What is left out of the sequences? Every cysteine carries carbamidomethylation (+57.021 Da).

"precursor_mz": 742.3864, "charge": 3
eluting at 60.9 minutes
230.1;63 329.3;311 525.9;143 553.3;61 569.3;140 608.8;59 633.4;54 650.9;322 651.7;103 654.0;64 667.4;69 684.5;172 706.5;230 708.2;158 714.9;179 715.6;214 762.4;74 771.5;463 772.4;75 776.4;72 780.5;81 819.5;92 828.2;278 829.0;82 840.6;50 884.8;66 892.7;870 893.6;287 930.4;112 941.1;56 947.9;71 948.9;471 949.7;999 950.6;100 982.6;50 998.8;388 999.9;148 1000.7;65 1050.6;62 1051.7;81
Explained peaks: 840.6 = y7 | 1050.6 = y9 | 525.9 = y9++ | 569.3 = y10++ | 650.9 = y11++ | 714.9 = y12++ | 771.5 = y13++ | 828.2 = y14++ | 892.7 = y15++ | 948.9 = y16++ | 998.8 = y17++ | 230.1 = b2 | 329.3 = b3 | 762.4 = y13-H2O++ | 553.3 = b5-H2O | 667.4 = b6-NH3 | 780.5 = b7-NH3 | 684.5 = b6 or b12-H2O++
Top hit: NDVLELIQYSPITEQVHAR (prob. 99%)
Monoisotopic mass: 2224.1488 Da
Mass error: -5.1 ppm
Explained intensity: 56%
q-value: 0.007
Taxon: Pseudomonas putida
Stretches of unproven order: N1-D2, P11-I12, T13-R19

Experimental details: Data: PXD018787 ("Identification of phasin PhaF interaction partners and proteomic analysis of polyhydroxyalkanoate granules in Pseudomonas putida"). The sample derives from Pseudomonas putida KT2440. Conditions of this sample: strain: KT2440; material: PHA granules; medium: M63 nitrogen-limited minimal medium with 15 mM sodium octanoate; time: 24 hours; extract: sucrose gradient granule isolation. The protease used was trypsin. MS instrument: LTQ Orbitrap Velos | fragmentation: CID. Fragments were measured at unit resolution, so match them within 0.5 m/z.